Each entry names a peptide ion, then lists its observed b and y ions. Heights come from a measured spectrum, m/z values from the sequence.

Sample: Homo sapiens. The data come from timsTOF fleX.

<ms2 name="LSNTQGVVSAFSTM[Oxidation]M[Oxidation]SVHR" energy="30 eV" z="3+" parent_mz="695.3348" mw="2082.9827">
<peaks>
<p x="416.214" relInt="179" annotation="b4+"/>
<p x="490.718" relInt="287" annotation="y8++"/>
<p x="498.278" relInt="40" annotation="y4+"/>
<p x="544.273" relInt="184" annotation="b5+"/>
<p x="564.252" relInt="282" annotation="y9++"/>
<p x="601.294" relInt="148" annotation="b6+"/>
<p x="643.287" relInt="233" annotation="y11++"/>
<p x="645.314" relInt="54" annotation="y5+"/>
<p x="692.821" relInt="224" annotation="y12++"/>
<p x="700.362" relInt="175" annotation="b7+"/>
<p x="742.355" relInt="336" annotation="y13++"/>
<p x="770.866" relInt="999" annotation="y14++"/>
<p x="792.349" relInt="107" annotation="y6+"/>
<p x="834.895" relInt="269" annotation="y15++"/>
<p x="885.419" relInt="385" annotation="y16++"/>
<p x="886.463" relInt="94" annotation="b9+"/>
<p x="893.397" relInt="40" annotation="y7+"/>
<p x="942.441" relInt="193" annotation="y17++"/>
<p x="980.429" relInt="220" annotation="y8+"/>
<p x="985.957" relInt="278" annotation="y18++"/>
<p x="1127.497" relInt="233" annotation="y9+"/>
<p x="1198.534" relInt="224" annotation="y10+"/>
<p x="1285.566" relInt="305" annotation="y11+"/>
<p x="1384.635" relInt="224" annotation="y12+"/>
</peaks>
</ms2>

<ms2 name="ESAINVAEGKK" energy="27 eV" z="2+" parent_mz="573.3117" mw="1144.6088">
<peaks>
<p x="288.119" relInt="307" annotation="b3+"/>
<p x="332.229" relInt="260" annotation="y3+"/>
<p x="401.203" relInt="187" annotation="b4+"/>
<p x="461.272" relInt="234" annotation="y4+"/>
<p x="515.246" relInt="375" annotation="b5+"/>
<p x="532.309" relInt="234" annotation="y5+"/>
<p x="631.377" relInt="297" annotation="y6+"/>
<p x="685.352" relInt="291" annotation="b7+"/>
<p x="745.420" relInt="999" annotation="y7+"/>
<p x="814.394" relInt="130" annotation="b8+"/>
<p x="858.504" relInt="338" annotation="y8+"/>
<p x="929.541" relInt="286" annotation="y9+"/>
<p x="999.511" relInt="224" annotation="b10+"/>
<p x="1016.573" relInt="99" annotation="y10+"/>
</peaks>
</ms2>

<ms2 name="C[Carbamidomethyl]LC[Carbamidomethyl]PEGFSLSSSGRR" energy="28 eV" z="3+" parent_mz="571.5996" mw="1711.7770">
<peaks>
<p x="274.122" relInt="556" annotation="b2+"/>
<p x="388.242" relInt="248" annotation="y3+"/>
<p x="434.153" relInt="308" annotation="b3+"/>
<p x="527.275" relInt="473" annotation="y10++"/>
<p x="591.797" relInt="721" annotation="y11++"/>
<p x="640.323" relInt="999" annotation="y12++"/>
<p x="649.338" relInt="398" annotation="y6+"/>
<p x="720.338" relInt="766" annotation="y13++"/>
<p x="776.880" relInt="616" annotation="y14++"/>
<p x="849.454" relInt="360" annotation="y8+"/>
</peaks>
</ms2>

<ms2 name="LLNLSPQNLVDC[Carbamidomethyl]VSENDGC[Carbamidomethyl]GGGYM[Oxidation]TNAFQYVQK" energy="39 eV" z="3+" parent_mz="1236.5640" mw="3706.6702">
<peaks>
<p x="187.624" relInt="134" annotation="y3++"/>
<p x="275.171" relInt="776" annotation="y2+"/>
<p x="374.240" relInt="477" annotation="y3+"/>
<p x="537.303" relInt="358" annotation="y4+"/>
<p x="541.334" relInt="671" annotation="b5+"/>
<p x="665.362" relInt="850" annotation="y5+"/>
<p x="766.446" relInt="716" annotation="b7+"/>
<p x="790.364" relInt="731" annotation="y14++"/>
<p x="812.430" relInt="373" annotation="y6+"/>
<p x="880.489" relInt="686" annotation="b8+"/>
<p x="883.467" relInt="388" annotation="y7+"/>
<p x="993.573" relInt="149" annotation="b9+"/>
<p x="997.510" relInt="969" annotation="y8+"/>
<p x="1013.425" relInt="984" annotation="y18++"/>
<p x="1092.641" relInt="149" annotation="b10+"/>
<p x="1098.558" relInt="149" annotation="y9+"/>
<p x="1121.462" relInt="746" annotation="y20++"/>
<p x="1207.668" relInt="582" annotation="b11+"/>
<p x="1245.593" relInt="999" annotation="y10+"/>
<p x="1308.525" relInt="671" annotation="y23++"/>
<p x="1471.623" relInt="641" annotation="y26++"/>
<p x="1522.699" relInt="805" annotation="y13+"/>
<p x="1584.179" relInt="686" annotation="y28++"/>
</peaks>
</ms2>

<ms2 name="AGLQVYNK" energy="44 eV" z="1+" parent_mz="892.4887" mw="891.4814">
<peaks>
<p x="370.208" relInt="628" annotation="b4+"/>
<p x="424.219" relInt="999" annotation="y3+"/>
<p x="469.277" relInt="685" annotation="b5+"/>
<p x="523.287" relInt="514" annotation="y4+"/>
<p x="632.340" relInt="585" annotation="b6+"/>
<p x="651.346" relInt="642" annotation="y5+"/>
<p x="746.383" relInt="856" annotation="b7+"/>
<p x="764.430" relInt="385" annotation="y6+"/>
<p x="821.452" relInt="970" annotation="y7+"/>
</peaks>
</ms2>